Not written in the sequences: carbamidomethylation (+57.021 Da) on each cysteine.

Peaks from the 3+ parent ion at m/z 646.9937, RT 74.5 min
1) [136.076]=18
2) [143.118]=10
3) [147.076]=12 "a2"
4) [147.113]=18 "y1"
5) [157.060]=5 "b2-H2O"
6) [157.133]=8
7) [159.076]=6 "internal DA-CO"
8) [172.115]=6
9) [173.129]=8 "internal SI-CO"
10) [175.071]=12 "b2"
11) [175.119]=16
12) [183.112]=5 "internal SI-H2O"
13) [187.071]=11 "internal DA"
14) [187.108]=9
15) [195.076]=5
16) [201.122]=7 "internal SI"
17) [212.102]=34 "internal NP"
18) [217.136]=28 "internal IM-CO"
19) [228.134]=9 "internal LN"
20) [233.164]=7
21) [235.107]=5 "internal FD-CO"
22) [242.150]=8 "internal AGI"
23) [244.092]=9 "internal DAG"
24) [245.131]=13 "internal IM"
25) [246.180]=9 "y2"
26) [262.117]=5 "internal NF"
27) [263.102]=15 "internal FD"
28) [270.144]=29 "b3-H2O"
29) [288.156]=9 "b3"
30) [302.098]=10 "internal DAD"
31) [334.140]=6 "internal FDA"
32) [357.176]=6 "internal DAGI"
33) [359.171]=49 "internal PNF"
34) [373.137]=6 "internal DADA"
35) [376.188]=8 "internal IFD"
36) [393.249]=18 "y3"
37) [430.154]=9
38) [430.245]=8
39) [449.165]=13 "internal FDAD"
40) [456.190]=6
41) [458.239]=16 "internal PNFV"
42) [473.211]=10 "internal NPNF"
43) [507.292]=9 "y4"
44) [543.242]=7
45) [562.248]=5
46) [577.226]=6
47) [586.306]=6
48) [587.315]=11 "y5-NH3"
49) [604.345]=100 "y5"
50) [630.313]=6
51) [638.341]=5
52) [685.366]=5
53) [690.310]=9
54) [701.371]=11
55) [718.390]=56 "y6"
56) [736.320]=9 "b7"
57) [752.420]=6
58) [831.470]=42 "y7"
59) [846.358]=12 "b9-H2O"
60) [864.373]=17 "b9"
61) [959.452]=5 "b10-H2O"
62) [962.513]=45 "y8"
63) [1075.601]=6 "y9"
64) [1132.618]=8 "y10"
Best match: SSIFDADAGIMLNPNFVK
Est. probability: 99%
Mods: none; Formula: C87H135N21O27S; Precursor mass error: +1.8 ppm; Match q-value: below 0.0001; Observed mass: 1937.959 Da

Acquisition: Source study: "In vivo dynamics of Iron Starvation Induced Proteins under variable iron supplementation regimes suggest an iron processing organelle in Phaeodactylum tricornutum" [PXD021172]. Source species: Phaeodactylum tricornutum. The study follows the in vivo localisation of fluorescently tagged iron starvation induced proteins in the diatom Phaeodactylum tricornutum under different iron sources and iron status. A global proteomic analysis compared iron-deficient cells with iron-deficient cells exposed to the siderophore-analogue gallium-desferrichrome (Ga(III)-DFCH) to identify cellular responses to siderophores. Conditions of this sample: material: cells. Proteolysis was carried out with trypsin. MS used: Q Exactive Plus.